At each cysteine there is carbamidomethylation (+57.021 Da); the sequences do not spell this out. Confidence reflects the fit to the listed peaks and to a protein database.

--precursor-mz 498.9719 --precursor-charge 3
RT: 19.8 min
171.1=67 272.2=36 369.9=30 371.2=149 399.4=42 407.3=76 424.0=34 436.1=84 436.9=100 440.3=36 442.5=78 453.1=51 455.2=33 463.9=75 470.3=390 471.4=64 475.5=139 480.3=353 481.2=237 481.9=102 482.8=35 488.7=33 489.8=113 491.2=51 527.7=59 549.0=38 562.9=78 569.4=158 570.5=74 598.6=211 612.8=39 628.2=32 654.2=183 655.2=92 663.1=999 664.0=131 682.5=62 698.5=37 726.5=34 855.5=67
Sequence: AVEAAKKDLVVVPR [99%]
PTMs: none
Calculated monoisotopic mass: 1493.8930 Da
Explained intensity: 54%
Bond coverage: 7 of 13
Protein match: Small ribosomal subunit protein uS5 (rpsE, P66578)
Precursor neutral mass: 1493.894 Da
Order taken from the database: A4-K7, V11-R14
Matched peaks:
171.1=67 [b2] 272.2=36 [unknown] 369.9=30 [unknown] 371.2=149 [b4 or y3] 399.4=42 [unknown] 407.3=76 [b8^2+] 424.0=34 [unknown] 436.1=84 [unknown] 436.9=100 [unknown] 440.3=36 [unknown] 442.5=78 [unknown] 453.1=51 [unknown] 455.2=33 [unknown] 463.9=75 [unknown] 470.3=390 [y4] 471.4=64 [y4 13C] 475.5=139 [y13^3+] 480.3=353 [unknown] 481.2=237 [unknown] 481.9=102 [unknown] 482.8=35 [unknown] 488.7=33 [unknown] 489.8=113 [unknown] 491.2=51 [unknown] 527.7=59 [unknown] 549.0=38 [unknown] 562.9=78 [unknown] 569.4=158 [y5] 570.5=74 [unknown] 598.6=211 [y11^2+] 612.8=39 [unknown] 628.2=32 [unknown] 654.2=183 [y12-18^2+] 655.2=92 [unknown] 663.1=999 [y12^2+] 664.0=131 [unknown] 682.5=62 [y6] 698.5=37 [b7] 726.5=34 [unknown] 855.5=67 [unknown]

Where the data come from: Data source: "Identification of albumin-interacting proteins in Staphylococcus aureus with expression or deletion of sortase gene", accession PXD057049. Organism: Staphylococcus aureus. Experimental condition: genotype: wild type; treatment: albumin bait; extract: albumin pull-down. The digesting enzyme was trypsin. These are CID spectra acquired on LTQ Orbitrap Elite. MS2 resolution: low (0.5 m/z tolerance).